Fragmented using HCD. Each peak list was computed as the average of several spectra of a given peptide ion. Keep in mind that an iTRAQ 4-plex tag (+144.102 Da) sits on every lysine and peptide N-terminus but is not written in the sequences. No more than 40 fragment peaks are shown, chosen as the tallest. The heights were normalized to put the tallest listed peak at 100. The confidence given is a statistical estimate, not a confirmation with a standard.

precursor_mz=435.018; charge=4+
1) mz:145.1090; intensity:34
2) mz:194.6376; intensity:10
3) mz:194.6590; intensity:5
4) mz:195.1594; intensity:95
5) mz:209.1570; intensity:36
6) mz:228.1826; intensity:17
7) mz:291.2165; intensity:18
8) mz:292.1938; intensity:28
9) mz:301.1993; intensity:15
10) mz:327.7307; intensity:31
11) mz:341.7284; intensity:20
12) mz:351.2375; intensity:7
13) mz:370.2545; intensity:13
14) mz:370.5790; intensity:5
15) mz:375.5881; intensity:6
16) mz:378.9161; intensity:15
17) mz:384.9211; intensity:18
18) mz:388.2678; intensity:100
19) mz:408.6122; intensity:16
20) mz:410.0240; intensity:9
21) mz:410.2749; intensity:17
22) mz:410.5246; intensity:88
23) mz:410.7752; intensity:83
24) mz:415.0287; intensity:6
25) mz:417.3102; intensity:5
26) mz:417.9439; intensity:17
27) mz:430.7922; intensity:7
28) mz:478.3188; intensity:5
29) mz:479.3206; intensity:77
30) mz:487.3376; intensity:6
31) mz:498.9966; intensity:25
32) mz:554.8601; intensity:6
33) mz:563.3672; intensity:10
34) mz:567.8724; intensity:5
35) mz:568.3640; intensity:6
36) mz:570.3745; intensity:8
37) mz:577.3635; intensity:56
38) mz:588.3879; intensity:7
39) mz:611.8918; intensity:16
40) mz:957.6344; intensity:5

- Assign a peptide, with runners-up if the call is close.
  KPS(+79.97)VPKTVPK - 99%

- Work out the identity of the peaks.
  {"tag ion": 145.1090, "y2^2": 194.6376, "b1^2": 209.1570, "y1": 291.2165, "b3-98^2": 292.1938, "b4-98^2": 341.7284, "y2-18": 370.2545, "y2": 388.2678, "parent-98^4": 410.5246, "parent-98^4 isotope": 410.7752, "b1": 417.3102, "y5^2": 430.7922, "y6^2": 479.3206, "y3": 487.3376, "y8-98^2": 563.3672, "y4-18": 570.3745, "y4": 588.3879, "y9-98^2": 611.8918, "y6": 957.6344}

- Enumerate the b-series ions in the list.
  b1.

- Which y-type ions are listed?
  y1, y2, y3, y4, y5 and y6.

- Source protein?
  Microtubule-associated protein 1S (Map1s, Q8C052), residues 829 to 838.